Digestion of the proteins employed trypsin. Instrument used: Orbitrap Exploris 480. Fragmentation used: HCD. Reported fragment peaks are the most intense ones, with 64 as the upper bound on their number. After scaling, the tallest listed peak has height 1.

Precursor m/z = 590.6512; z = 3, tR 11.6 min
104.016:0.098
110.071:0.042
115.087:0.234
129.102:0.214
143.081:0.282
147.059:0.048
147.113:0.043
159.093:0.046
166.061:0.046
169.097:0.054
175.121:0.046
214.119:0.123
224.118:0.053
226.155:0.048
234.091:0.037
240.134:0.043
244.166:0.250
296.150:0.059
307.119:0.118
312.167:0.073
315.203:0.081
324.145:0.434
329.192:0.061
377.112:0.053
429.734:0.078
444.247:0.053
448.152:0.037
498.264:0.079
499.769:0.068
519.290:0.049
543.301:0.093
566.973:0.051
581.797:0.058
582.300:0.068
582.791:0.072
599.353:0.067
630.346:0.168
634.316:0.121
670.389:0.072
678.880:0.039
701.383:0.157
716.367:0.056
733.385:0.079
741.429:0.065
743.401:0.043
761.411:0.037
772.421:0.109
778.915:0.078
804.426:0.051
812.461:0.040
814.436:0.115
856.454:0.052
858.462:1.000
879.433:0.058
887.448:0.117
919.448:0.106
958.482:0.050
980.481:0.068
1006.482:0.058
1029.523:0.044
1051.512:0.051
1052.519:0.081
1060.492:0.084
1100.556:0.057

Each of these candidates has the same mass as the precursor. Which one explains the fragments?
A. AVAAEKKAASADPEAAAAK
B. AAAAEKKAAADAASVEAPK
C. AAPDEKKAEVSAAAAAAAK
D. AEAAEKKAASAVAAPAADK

B, which is AAAAEKKAAADAASVEAPK. Totals of matched b and y ions: 1 for A, 21 for B, 4 for C and 1 for D.

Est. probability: 0.99
Peak annotations:
  147.113 y1
  244.166 y2
  315.203 y3
  444.247 y4
  630.346 y6
  701.383 y7
  772.421 y8
  887.448 y9
  958.482 y10
  1029.523 y11
  1100.556 y12
  678.880 y14²⁺
  743.401 y15²⁺
  778.915 y16²⁺
  814.436 y17²⁺
  566.973 y18³⁺
  143.081 b2
  214.119 b3
  670.389 b7
  741.429 b8
  812.461 b9
  499.769 b11²⁺
  129.102 y1-H2O
  226.155 y2-H2O
  115.087 a2